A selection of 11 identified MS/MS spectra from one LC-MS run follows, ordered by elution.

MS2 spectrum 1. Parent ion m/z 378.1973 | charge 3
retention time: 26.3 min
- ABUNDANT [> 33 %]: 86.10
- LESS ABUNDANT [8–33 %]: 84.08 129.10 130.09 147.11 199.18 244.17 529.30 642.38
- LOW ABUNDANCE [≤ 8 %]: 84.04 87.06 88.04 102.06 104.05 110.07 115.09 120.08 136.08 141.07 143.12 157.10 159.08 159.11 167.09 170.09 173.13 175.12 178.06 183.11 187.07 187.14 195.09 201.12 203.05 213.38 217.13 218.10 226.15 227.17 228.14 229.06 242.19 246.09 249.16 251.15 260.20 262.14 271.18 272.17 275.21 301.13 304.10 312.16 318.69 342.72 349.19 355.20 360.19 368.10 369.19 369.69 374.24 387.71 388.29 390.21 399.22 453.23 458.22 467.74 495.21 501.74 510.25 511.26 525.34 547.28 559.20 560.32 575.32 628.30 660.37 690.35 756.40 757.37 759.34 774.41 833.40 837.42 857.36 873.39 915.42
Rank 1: INMNLREDK, 99%
Error: -0.5 ppm
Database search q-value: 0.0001
Explained peaks:
ion	m/z
imm(E-H2O)	84.04
imm(K-NH3)	84.08
imm(L/I)	86.10
imm(N)	87.06
imm(D)	88.04
imm(E)	102.06
imm(M)	104.05
y1-H2O+	129.10
y1-NH3+	130.09
y1+	147.11
b2+	228.14
y2+	262.14
y6++	387.71
y7++	453.23
y8-NH3++	501.74
y8++	510.25
y4+	547.28
y5+	660.37
y6-H2O+	756.40
y6+	774.41

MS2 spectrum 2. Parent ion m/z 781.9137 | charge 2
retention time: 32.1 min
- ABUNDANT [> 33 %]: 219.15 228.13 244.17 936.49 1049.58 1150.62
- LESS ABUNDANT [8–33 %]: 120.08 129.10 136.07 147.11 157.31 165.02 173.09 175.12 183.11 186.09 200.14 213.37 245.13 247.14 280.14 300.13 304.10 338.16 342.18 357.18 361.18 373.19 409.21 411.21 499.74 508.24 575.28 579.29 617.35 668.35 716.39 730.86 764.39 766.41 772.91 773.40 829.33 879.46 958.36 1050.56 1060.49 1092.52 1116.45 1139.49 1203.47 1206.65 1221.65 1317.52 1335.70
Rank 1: LNNATLGYNLKGER, 90%
Error: -5.4 ppm
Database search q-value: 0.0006
Explained peaks:
ion	m/z
imm(Y)	136.07
internal AT	173.09
y1+	175.12
internal NA	186.09
a2+	200.14
b2+	228.13
internal NNA	300.13
b3+	342.18
y3+	361.18
y12++	668.35
y6+	716.39
p-H2O++	772.91
p-NH3++	773.40
y7+	879.46
y8+	936.49
y9+	1049.58
y10+	1150.62
y11+	1221.65
y12+	1335.70

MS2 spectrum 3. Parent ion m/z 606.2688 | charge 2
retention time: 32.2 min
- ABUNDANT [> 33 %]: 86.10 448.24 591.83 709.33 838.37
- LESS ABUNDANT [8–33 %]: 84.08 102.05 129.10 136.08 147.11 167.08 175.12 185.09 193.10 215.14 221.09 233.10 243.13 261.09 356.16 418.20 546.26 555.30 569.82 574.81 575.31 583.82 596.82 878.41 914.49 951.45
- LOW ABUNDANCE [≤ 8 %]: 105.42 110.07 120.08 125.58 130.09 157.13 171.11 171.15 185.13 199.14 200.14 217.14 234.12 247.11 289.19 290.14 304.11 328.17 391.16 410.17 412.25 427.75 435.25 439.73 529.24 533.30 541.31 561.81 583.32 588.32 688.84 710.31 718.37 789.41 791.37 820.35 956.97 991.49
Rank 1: EMIEYQQDR, 90%
Error: -4.8 ppm
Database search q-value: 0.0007
Explained peaks:
ion	m/z
imm(L/I)	86.10
a1+	102.05
imm(Y)	136.08
y1+	175.12
internal IE-CO	215.14
a2+	233.10
internal IE	243.13
b2+	261.09
y2+	290.14
b3-H2O+	356.16
y3+	418.20
y4-NH3+	529.24
y4+	546.26
y5+	709.33
y6+	838.37
y7+	951.45

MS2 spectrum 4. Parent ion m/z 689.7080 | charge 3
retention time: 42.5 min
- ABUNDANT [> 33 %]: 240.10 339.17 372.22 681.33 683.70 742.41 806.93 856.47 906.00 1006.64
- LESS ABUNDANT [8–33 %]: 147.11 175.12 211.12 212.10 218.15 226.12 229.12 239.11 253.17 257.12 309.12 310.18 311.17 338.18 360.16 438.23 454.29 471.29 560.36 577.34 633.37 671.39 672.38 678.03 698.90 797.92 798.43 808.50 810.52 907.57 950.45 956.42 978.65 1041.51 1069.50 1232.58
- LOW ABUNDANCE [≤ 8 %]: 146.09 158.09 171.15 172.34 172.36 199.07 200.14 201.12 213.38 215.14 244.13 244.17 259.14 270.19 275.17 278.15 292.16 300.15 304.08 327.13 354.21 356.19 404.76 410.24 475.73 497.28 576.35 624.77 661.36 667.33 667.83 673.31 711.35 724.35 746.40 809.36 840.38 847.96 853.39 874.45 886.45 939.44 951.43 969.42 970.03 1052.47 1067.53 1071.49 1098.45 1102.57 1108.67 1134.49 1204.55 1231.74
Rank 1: QQVVESMNANRPQALIIR, 99%
Error: -1.6 ppm
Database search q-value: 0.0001
Explained peaks:
ion	m/z
y1-NH3+	158.09
y1+	175.12
internal VE-CO	201.12
internal PQ	226.12
internal VE	229.12
b2-H2O+	239.11
b2-NH3+	240.10
b2+	257.12
y2-H2O+	270.19
b3-H2O+	338.18
b3-NH3+	339.17
b3+	356.19
internal PQAL	410.24
b4-NH3+	438.23
y10++	576.35
y11++	633.37
p-H2O+++	683.70
y12++	698.90
y13++	742.41
y14-H2O++	797.92
y14-NH3++	798.43
y14++	806.93
y7+	810.52
y15-NH3++	847.96
y15++	856.47
y16++	906.00
y17++	970.03

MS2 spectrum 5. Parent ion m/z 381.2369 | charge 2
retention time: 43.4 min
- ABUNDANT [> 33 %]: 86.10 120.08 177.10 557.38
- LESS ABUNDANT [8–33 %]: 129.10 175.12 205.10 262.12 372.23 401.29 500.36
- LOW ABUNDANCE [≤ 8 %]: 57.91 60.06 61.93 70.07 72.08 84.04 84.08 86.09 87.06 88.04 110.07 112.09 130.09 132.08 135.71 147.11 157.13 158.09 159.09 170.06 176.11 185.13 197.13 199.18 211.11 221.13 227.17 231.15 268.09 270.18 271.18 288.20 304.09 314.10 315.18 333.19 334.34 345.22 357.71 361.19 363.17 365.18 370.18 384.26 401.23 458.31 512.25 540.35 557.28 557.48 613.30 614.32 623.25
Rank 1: GFGVIIR, 99%
Error: -0.4 ppm
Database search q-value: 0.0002
Explained peaks:
ion	m/z
imm(V)	72.08
imm(L/I)	86.10
imm(R-NH3)	112.09
imm(F)	120.08
y1-NH3+	158.09
y1+	175.12
a2+	177.10
internal II-CO	199.18
b2+	205.10
internal II	227.17
b3+	262.12
internal GVI	270.18
y2-NH3+	271.18
y2+	288.20
a4+	333.19
b4+	361.19
p-H2O++	372.23
y3-NH3+	384.26
y3+	401.29
y4+	500.36
y5-NH3+	540.35
y5+	557.38

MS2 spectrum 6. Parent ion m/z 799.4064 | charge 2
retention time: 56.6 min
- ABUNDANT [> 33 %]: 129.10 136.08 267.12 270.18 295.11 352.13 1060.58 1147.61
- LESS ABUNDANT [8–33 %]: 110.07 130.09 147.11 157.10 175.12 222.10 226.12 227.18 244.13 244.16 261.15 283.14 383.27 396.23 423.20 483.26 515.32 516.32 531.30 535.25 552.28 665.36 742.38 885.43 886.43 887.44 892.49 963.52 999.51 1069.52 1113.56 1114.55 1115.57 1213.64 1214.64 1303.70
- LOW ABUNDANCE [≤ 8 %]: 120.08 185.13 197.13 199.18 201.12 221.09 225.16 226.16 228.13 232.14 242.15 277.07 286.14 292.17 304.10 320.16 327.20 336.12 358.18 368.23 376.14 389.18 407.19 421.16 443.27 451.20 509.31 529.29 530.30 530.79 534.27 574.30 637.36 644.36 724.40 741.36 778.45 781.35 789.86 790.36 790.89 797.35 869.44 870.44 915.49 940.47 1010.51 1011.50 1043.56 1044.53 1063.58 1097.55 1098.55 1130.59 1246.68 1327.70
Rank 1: MYGVSPANILQYNK, 99%
Error: +0.8 ppm
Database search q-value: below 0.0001
Explained peaks:
ion	m/z
y1-H2O+	129.10
y1-NH3+	130.09
imm(Y)	136.08
y1+	147.11
internal GV	157.10
internal IL-CO	199.18
internal YG	221.09
internal IL	227.18
internal NI	228.13
internal LQ	242.15
y2-NH3+	244.13
y2+	261.15
a2+	267.12
internal PAN	283.14
b2+	295.11
internal YGV	320.16
b3+	352.13
internal PANI	396.23
y3-NH3+	407.19
a4+	423.20
b4+	451.20
internal PANIL	509.31
y9++	530.79
y4-H2O+	534.27
y4-NH3+	535.25
y4+	552.28
y10++	574.30
internal PANILQ	637.36
y5+	665.36
y6+	778.45
p-NH3++	790.89
y7+	892.49
y8+	963.52
y9-NH3+	1043.56
y9+	1060.58
y10-NH3+	1130.59
y10+	1147.61
y11+	1246.68
y12+	1303.70

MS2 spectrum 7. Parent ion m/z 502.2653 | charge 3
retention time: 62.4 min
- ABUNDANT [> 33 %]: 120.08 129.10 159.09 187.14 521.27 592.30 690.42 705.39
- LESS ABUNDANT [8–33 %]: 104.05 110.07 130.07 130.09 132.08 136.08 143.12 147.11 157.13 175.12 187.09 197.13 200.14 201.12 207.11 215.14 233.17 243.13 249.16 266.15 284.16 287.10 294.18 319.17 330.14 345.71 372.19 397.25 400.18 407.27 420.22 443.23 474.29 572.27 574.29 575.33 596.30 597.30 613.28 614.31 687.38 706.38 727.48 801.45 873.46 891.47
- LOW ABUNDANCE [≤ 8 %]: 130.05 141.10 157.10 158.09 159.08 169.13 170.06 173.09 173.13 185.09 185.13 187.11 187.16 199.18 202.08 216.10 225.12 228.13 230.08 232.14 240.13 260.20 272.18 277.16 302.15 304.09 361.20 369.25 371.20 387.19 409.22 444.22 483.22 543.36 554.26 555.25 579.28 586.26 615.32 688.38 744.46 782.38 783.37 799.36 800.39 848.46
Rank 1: TIGDNIWLATTSGR, 99%
Error: +3.9 ppm
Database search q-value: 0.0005
Explained peaks:
ion	m/z
internal LA-CO	157.13
y1-NH3+	158.09
imm(W)	159.09
internal AT	173.09
y1+	175.12
internal LA	185.13
a2+	187.14
b2-H2O+	197.13
internal NI-CO	200.14
internal DN-CO	202.08
b2+	215.14
internal NI	228.13
internal DN	230.08
y2+	232.14
internal GDN	287.10
y3-NH3+	302.15
y3+	319.17
b4+	387.19
internal IGDN	400.18
y4+	420.22
b5-H2O+	483.22
y5+	521.27
y6-H2O+	574.29
y6+	592.30
b6-H2O+	596.30
b6+	614.31
y7-H2O+	687.38
y7+	705.39
b7-H2O+	782.38
b7-NH3+	783.37
b7+	800.39
y8-H2O+	873.46
y8+	891.47

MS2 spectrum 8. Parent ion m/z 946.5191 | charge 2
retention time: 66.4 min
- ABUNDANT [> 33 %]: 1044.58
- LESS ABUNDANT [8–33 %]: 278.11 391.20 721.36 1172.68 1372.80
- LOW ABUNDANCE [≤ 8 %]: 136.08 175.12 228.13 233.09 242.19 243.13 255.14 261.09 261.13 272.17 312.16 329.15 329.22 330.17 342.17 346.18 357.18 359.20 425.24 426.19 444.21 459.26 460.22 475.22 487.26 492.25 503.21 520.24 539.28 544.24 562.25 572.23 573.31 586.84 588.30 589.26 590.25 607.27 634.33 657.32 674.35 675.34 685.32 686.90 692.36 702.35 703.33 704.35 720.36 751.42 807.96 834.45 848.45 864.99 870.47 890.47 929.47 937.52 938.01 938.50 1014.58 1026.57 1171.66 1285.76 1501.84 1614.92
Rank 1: YNLESLKPLISFGASPR, 99%
Error: +1.7 ppm
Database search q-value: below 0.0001
Explained peaks:
ion	m/z
imm(Y)	136.08
y1+	175.12
internal NL	228.13
internal LK	242.19
internal LE	243.13
y2-NH3+	255.14
b2-NH3+	261.09
y2+	272.17
b2+	278.11
internal LES-H2O	312.16
internal SLK	329.22
internal LES	330.17
y3-NH3+	342.17
internal NLE	357.18
y3+	359.20
b3+	391.20
internal NLES	444.21
y5+	487.26
a4+	492.25
b4-NH3+	503.21
b4+	520.24
y11++	586.84
b5-H2O+	589.26
b5-NH3+	590.25
b5+	607.27
y6+	634.33
y13++	686.90
a6+	692.36
b6-H2O+	702.35
b6-NH3+	703.33
b6+	720.36
y7+	721.36
y14++	751.42
y15++	807.96
y8+	834.45
b7+	848.45
y16++	864.99
p-H2O++	937.52
p-NH3++	938.01
y10-H2O+	1026.57
y10+	1044.58
b10+	1171.66
y11+	1172.68
y12+	1285.76
y13+	1372.80
y14+	1501.84
y15+	1614.92

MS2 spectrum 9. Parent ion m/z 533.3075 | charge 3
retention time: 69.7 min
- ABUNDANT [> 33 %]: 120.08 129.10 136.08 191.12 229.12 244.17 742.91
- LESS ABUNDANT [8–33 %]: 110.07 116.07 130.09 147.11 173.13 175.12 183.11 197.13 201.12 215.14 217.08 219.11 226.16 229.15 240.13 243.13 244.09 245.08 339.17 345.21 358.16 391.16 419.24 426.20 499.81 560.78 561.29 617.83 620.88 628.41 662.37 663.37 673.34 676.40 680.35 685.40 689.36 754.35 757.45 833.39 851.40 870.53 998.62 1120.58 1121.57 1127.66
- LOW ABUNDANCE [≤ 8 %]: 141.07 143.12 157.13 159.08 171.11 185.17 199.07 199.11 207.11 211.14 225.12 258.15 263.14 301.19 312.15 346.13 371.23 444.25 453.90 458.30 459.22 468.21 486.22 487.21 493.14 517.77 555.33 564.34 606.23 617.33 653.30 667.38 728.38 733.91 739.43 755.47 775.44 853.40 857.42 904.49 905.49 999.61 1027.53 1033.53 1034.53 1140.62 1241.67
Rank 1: IDELEKIEGLITPK, 99%
Error: +2.0 ppm
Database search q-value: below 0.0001
Explained peaks:
ion	m/z
y1-H2O+	129.10
y1-NH3+	130.09
y1+	147.11
a2+	201.12
y2-H2O+	226.16
b2+	229.12
y2+	244.17
y3+	345.21
b3+	358.16
internal LEK	371.23
y4+	458.30
y9++	499.81
y10-H2O++	555.33
y10++	564.34
y11++	620.88
y6+	628.41
y12-H2O++	676.40
y12++	685.40
b6+	728.38
y13-H2O++	733.91
y7-H2O+	739.43
y13++	742.91
y7+	757.45
y8+	870.53
y9+	998.62
b9+	1027.53
y10+	1127.66
b10+	1140.62

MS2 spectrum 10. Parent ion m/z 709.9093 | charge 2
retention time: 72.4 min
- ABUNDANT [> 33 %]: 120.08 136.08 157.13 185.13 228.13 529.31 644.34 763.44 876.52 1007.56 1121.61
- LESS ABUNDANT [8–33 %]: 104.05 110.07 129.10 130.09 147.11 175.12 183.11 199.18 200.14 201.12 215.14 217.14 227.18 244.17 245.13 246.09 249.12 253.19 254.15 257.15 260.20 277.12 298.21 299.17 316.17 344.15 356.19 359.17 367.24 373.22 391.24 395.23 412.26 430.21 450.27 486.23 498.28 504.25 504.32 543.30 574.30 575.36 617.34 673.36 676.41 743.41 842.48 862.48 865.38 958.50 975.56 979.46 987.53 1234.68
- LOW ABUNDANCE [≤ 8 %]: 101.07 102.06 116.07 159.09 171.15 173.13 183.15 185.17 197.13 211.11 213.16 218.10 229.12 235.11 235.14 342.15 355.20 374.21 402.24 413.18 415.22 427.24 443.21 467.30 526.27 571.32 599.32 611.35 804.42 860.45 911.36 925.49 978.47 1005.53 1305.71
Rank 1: LALNMISTALMIK, 99%
Error: +0.3 ppm
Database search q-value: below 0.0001
Explained peaks:
ion	m/z
imm(M)	104.05
y1-H2O+	129.10
y1-NH3+	130.09
y1+	147.11
a2+	157.13
b2+	185.13
y2+	260.20
b3+	298.21
internal ALN	299.17
internal ALM	316.17
internal LNM	359.17
y7-H2O++	373.22
y3-NH3+	374.21
y3+	391.24
b4-NH3+	395.23
b4+	412.26
internal ALNM	430.21
y4+	504.32
b5-NH3+	526.27
b5+	543.30
y5+	575.36
y6+	676.41
b7+	743.41
y7+	763.44
y8+	876.52
y9+	1007.56
y10+	1121.61
y11+	1234.68
y12+	1305.71

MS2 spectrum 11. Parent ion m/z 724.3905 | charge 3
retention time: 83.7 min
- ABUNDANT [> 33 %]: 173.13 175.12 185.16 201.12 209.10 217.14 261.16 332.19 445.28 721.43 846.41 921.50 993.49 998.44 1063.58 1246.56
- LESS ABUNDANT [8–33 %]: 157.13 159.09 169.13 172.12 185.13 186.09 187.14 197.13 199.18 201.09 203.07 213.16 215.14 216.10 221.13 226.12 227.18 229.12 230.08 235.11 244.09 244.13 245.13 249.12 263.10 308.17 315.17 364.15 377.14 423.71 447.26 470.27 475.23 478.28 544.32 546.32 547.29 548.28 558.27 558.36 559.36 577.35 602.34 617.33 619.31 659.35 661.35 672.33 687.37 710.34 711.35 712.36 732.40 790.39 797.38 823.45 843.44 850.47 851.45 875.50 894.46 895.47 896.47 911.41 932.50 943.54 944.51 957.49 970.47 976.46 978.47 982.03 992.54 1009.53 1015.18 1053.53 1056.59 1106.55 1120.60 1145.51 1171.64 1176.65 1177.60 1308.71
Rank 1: AHVELALEHDIDLLWIGAR, 90%
Error: -1.8 ppm
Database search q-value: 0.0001
Explained peaks:
ion	m/z
imm(W)	159.09
y1+	175.12
b2+	209.10
b3+	308.17
b10++	558.27
y5+	602.34
b12++	672.33
y16++	932.50
y8+	943.54
y17++	982.03
y10+	1171.64
y11+	1308.71

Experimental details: Organism of origin: Maribacter sp. MAR_2009_72. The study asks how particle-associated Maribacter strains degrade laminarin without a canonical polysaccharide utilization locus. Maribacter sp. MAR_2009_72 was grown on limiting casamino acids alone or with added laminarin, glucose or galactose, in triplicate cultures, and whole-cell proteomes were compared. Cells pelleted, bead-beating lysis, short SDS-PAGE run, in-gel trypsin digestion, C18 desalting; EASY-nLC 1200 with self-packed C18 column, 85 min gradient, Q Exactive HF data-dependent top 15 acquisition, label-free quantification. The sample: strain: MAR_2009_72 (DSM 29384); material: cells; medium: HaHa_100V with 0.3 g/L casamino acids; treatment: galactose; dose: 2 g/L; time: harvest at OD600 0.25. Proteolysis: trypsin. Instrument = Q Exactive HF; fragmentation = HCD.